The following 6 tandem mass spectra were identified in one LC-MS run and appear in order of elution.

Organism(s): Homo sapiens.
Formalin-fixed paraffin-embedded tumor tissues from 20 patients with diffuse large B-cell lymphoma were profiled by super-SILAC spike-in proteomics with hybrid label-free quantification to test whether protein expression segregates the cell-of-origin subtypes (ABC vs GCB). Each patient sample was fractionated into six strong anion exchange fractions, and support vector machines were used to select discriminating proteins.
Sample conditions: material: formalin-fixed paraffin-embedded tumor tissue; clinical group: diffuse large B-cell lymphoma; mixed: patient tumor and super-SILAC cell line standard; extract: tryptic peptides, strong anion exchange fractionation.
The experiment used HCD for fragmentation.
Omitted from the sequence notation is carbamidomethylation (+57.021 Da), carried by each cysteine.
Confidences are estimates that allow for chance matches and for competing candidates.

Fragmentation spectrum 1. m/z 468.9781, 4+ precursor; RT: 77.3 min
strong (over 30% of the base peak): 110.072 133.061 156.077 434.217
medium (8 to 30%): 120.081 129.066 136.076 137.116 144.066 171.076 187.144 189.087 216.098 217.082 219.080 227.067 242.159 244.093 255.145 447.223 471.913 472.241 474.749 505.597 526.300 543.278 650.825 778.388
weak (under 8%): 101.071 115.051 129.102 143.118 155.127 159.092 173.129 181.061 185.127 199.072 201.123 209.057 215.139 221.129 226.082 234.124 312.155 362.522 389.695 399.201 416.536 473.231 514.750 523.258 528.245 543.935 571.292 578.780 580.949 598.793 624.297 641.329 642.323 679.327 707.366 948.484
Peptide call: DQDTLSQHGIHDGLTVH
Est. probability: 99%
Next best: none
PTMs: none
Molecular formula: C78H121N25O29
Precursor mass error: +3.8 ppm
Taxon: Homo sapiens
Measured neutral mass: 1871.883 Da
Order taken from the database: D1-Q2, S6-Q7, G9-I10, G13-T15
Peak annotations: y1 +H (156.077), y2 +V (255.145), y5 +GLT (526.300), y6 +D (641.329), y7 +H (778.388), y7++ (389.695), y9 +GI (948.484), y9++ (474.749), y10++ +H (543.278), y10+++ (362.522), y12++ +SQ (650.825), y12+++ (434.217), y13++ +L (707.366), y13+++ (471.913), y14+++ +T (505.597), y15+++ +D (543.935), b2 +DQ (244.093), y11-NH3++ (598.793), b2-H2O (226.082), b2-NH3 (227.067), a2 (216.098), internal LS-CO (173.129), internal TL-CO (187.144), internal DT-CO (189.087), internal DT-H2O (199.072), internal LS (201.123), internal TL (215.139), internal DT (217.082), Q immonium (101.071), H immonium (110.072)

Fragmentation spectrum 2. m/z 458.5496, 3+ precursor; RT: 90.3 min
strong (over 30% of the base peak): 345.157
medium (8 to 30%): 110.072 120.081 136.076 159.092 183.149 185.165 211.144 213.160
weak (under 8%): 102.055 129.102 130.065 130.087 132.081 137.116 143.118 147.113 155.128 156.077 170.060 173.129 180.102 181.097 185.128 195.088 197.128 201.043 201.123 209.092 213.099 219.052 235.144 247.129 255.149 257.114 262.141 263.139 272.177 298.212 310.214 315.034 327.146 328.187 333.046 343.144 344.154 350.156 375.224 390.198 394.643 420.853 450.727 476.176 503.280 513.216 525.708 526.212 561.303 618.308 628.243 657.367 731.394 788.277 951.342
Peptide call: LPLVYCDYHGH
Est. probability: 99%
Next best: none
PTMs: only the fixed ones
Molecular formula: C63H88N16O17S
Precursor mass error: +2.6 ppm
Taxon: Homo sapiens
Measured neutral mass: 1372.627 Da
Order taken from the database: none
Peak annotations: y1 +H (156.077), y2 +G (213.099), y3 +H (350.156), y4 +Y (513.216), y4++ (257.114), y5 +D (628.243), y6 +C (788.277), y6++ (394.643), y7 +Y (951.342), y7++ (476.176), y8++ +V (525.708), y10+++ +PL (420.853), b2 +LP (211.144), y2-H2O (195.088), a2 (183.149), internal PLV (310.214), H immonium (110.072), Y immonium (136.076), y8++ M+1 (526.212)

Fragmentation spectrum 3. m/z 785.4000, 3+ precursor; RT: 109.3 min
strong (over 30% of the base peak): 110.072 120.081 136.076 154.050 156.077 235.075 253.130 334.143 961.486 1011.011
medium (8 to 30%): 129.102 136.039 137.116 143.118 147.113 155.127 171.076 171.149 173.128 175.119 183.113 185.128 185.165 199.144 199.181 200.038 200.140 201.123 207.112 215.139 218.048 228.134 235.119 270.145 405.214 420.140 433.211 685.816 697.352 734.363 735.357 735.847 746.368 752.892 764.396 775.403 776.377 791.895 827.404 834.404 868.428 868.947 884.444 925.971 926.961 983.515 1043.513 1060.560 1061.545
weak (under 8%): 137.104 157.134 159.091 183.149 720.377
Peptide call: SM(ox)VVADSVSHITQHLQHQALH
Est. probability: 90%
Next best: none
PTMs: oxidation on M2
Molecular formula: C100H160N32O32S
Precursor mass error: +7.8 ppm
Taxon: Homo sapiens
Measured neutral mass: 2353.178 Da
Order taken from the database: S1-M2, D6-V8, S9-Q13, H14-A19
Peak annotations: y1 +H (156.077), y8 (983.515), y13++ (775.403), y16++ +DSV (925.971), y17++ +A (961.486), y18++ +V (1011.011), y19++ +V (1060.560), b2 +SM(ox) (235.075), b3 +V (334.143), b4 +V (433.211), b19++ (1043.513), b2-CH4SO (171.076), b3-CH4SO (270.145), a4 (405.214), H immonium (110.072)

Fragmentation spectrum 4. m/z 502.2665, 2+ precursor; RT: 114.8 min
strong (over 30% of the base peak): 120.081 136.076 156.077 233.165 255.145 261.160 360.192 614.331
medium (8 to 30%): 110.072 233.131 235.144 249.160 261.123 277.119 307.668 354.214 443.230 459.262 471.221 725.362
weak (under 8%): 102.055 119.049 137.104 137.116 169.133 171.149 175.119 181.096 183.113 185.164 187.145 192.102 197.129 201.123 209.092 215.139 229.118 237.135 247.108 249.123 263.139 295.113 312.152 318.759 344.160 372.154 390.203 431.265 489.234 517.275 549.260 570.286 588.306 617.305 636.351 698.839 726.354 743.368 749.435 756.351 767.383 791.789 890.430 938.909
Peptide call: LFEPYVVH
Est. probability: 99%
Next best: none
PTMs: none
Molecular formula: C50H70N10O12
Precursor mass error: +1.0 ppm
Taxon: Homo sapiens
Measured neutral mass: 1002.518 Da
Order taken from the database: none
Peak annotations: y1 +H (156.077), y2 +V (255.145), y3 +V (354.214), y4 +Y (517.275), y5 +P (614.331), y5++ (307.668), y6 +E (743.368), y7 +F (890.430), b2 +LF (261.160), b3 +E (390.203), y2-H2O (237.135), y6-H2O (725.362), a2 (233.165), internal PY-CO (233.131), internal YV-CO (235.144), internal FE-CO (249.123), internal PY (261.123), internal YV (263.139), internal FE (277.119), internal PYV (360.192), internal PYVV (459.262), internal EPYV (489.234), E immonium (102.055), H immonium (110.072), F immonium (120.081), Y immonium (136.076)

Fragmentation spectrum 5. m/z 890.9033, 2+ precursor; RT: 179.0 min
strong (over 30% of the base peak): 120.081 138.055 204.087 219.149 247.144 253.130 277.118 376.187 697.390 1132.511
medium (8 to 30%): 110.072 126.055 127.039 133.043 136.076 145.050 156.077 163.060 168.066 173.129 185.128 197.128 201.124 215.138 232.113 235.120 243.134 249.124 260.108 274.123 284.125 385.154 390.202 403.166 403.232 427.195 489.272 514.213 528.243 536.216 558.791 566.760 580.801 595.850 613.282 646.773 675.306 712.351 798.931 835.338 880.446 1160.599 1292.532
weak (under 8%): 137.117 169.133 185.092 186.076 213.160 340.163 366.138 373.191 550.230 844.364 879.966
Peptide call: VFELCPSICFTSSPH
Est. probability: 99%
Next best: none
PTMs: only the fixed ones
Molecular formula: C79H117N19O24S2
Precursor mass error: -2.2 ppm
Taxon: Homo sapiens
Measured neutral mass: 1779.792 Da
Order taken from the database: V1-F2, P6-I8
Peak annotations: y1 +H (156.077), y2 +P (253.130), y3 +S (340.163), y4 +S (427.195), y5 +T (528.243), y6 +F (675.306), y7 +C (835.338), y10 +PSI (1132.511), y10++ (566.760), y11 +C (1292.532), y11++ (646.773), b2 +VF (247.144), b3 +E (376.187), b4 +L (489.272), y2-H2O (235.120), a2 (219.149), internal SI-CO (173.129), internal PS (185.092), internal SI (201.124), internal EL-CO (215.138), internal EL (243.134), internal FT (249.124), internal LC (274.123), internal FE (277.118), internal ELC-H2O (385.154), internal FEL (390.202), internal ELC (403.166), internal FELC (550.230), H immonium (110.072), F immonium (120.081), C(cam) immonium (133.043)

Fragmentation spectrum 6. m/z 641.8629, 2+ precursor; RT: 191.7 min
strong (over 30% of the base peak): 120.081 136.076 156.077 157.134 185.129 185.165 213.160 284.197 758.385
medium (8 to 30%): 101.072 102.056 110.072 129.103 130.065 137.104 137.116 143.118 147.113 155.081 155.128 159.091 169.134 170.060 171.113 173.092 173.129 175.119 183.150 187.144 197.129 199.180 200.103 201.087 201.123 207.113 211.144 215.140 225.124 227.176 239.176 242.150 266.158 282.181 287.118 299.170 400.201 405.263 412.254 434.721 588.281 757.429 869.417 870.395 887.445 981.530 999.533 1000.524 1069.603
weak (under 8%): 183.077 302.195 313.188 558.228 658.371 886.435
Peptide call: LAVIQGLSTLMH
Est. probability: 99%
Next best: none
PTMs: none
Molecular formula: C57H99N15O16S
Precursor mass error: -0.2 ppm
Taxon: Homo sapiens
Measured neutral mass: 1281.711 Da
Order taken from the database: L1-A2, I4-Q5, G6-L7, S8-T9
Peak annotations: y1 +H (156.077), y2 +M (287.118), y3 +L (400.201), y5 +ST (588.281), y7 +GL (758.385), y9 +IQ (999.533), b2 +LA (185.129), b3 +V (284.197), y8-NH3 (869.417), y8-H2O++ (434.721), a2 (157.134), internal IQG (299.170), internal AVIQ (412.254), Q immonium (101.072), H immonium (110.072)